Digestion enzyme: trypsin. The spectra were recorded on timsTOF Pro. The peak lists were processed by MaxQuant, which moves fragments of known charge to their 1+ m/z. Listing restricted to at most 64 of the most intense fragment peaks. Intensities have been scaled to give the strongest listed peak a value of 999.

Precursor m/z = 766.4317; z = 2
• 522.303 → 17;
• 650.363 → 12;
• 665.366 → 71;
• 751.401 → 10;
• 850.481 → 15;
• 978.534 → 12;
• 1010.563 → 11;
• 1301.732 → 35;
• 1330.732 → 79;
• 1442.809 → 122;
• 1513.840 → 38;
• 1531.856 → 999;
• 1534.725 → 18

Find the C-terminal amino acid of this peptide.
Alanine, symbol A.

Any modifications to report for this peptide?
Yep: hydroxyisobutyrylation on K11.

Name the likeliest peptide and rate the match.
TVAHIQTVQHK(+86.04)LA (90%)

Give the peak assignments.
{"522.303": "b5", "650.363": "b6", "665.366": "b11^2", "751.401": "b7", "850.481": "b8", "978.534": "b9", "1010.563": "y8", "1442.809": "b12", "1531.856": "prec"}